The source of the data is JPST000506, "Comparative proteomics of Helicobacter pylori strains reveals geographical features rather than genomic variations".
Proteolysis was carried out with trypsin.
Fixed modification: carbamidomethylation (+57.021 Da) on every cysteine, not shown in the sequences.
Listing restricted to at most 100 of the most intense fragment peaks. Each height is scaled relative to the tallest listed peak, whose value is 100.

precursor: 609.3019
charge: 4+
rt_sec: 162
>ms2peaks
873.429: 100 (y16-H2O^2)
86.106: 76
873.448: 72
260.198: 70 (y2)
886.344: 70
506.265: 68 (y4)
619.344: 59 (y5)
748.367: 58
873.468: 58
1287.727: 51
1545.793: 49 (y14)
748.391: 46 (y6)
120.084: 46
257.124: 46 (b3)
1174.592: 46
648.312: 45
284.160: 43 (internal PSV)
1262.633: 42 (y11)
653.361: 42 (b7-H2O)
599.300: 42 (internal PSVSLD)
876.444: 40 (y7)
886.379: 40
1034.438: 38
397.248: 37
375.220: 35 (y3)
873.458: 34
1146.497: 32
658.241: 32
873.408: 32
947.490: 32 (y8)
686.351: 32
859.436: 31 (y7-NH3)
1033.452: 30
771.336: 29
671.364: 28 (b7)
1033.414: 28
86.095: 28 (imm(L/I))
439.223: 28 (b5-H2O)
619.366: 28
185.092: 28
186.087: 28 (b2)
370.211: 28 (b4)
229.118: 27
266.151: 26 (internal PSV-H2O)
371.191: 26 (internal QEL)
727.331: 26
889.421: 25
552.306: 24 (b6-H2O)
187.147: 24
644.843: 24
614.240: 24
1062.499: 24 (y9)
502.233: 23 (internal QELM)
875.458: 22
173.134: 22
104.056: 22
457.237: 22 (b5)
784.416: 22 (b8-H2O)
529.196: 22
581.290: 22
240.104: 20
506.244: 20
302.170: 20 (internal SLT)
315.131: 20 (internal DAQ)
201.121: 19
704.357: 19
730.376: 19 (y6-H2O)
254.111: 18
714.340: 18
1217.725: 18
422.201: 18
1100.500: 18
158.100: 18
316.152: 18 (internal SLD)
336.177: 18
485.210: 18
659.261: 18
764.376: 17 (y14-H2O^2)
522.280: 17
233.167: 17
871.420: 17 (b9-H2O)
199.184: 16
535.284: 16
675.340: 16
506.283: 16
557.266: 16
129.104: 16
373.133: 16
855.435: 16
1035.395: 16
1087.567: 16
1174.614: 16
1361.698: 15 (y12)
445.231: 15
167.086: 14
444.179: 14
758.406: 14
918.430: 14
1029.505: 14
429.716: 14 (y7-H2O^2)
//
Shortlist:
  NAALSLTMSPSVSLDAQELMDIK (99%)
Modifications: none | Monoisotopic mass: 2433.2131 Da | Bond coverage: 16 of 22 | Organism: Helicobacter pylori